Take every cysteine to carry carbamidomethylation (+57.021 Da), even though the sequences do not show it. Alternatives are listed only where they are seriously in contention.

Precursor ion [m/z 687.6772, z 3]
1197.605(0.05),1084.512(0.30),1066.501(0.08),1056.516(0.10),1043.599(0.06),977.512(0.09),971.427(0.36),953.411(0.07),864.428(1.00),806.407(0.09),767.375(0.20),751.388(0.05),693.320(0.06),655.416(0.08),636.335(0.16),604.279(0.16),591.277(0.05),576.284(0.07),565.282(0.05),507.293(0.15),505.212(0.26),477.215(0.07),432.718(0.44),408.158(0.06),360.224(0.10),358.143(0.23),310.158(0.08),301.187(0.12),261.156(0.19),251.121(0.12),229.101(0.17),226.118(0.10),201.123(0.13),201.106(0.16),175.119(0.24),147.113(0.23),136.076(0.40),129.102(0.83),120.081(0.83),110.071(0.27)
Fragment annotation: 120.081: immonium F, 129.102: y1-H2O, 147.113: y1, 201.106: PM-CO internal, 229.101: PM internal, 251.121: a2, 261.156: y2, 310.158: y5-NH3²⁺, 358.143: PME internal, 360.224: y3, 408.158: MEF internal, 432.718: y7²⁺, 477.215: b4-NH3, 505.212: PMEF internal, 507.293: y4, 565.282: b5, 604.279: PMEFV internal, 636.335: y5, 767.375: y6, 864.428: y7, 953.411: b9-H2O, 971.427: b9, 977.512: y8, 1056.516: a10, 1066.501: b10-H2O, 1084.512: b10, 1197.605: b11
Proposed peptides:
* MFSKAFDSGIIPMEFVNK (99%)
Formula: C95H145N21O26S2 | Precursor error: -0.6 ppm | Explained intensity: 79% | Order not shown by the fragments: M1-A5, F6-G9

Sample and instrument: Species sampled: Homo sapiens. Digestion protease: trypsin. For these spectra the fragmentation method was HCD.